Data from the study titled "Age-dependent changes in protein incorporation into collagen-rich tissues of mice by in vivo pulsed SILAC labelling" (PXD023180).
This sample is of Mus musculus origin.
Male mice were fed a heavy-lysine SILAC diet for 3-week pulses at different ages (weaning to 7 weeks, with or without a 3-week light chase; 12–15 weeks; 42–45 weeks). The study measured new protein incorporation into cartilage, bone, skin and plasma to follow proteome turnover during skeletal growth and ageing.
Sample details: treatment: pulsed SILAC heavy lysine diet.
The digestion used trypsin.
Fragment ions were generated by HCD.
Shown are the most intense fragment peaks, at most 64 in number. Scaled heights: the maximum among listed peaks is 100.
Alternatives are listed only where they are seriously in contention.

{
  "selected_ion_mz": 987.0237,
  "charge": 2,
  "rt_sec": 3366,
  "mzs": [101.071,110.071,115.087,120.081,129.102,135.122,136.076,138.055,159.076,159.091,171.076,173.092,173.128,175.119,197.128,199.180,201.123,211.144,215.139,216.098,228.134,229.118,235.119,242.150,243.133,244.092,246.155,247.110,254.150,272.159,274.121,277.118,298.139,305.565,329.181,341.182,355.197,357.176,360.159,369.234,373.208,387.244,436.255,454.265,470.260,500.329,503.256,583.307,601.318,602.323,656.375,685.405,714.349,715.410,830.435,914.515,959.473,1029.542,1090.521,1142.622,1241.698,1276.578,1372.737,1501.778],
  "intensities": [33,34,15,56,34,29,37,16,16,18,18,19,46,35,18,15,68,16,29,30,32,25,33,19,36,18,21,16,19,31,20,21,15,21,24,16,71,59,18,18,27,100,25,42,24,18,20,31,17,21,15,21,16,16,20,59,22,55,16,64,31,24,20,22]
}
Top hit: SIATVEMVIDGATGQLPHK(+6) (prob. 0.99)
Modified residues: a heavy SILAC label on K19
Calculated mass: 1972.0395 Da
Error: -3.4 ppm
Explained intensity: 59%
Cleavages seen: 12 of 18
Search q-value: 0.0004
Source protein: Titin (Ttn, A2ASS6)
Organism: Mus musculus
Assigned peaks:
387.244  y3
355.197  b4-H2O
201.123  b2
1142.622  y11
914.515  y9
357.176  int. IDGA
1029.542  y10
173.128  a2
454.265  b5-H2O
110.071  Imm-H
235.119  int. PH
101.071  Imm-Q
272.159  b3
583.307  b6-H2O
1241.698  y12
135.122  y1-H2O
373.208  b4
229.118  int. VE
1501.778  y14
685.405  y6
1372.737  y13
173.092  int. AT
254.150  b3-H2O
242.150  int. QL
244.092  int. DGA
500.329  y4
360.159  int. VEM
369.234  y3-H2O
601.318  b6
211.144  int. LP
714.349  b7-H2O
159.076  int. TG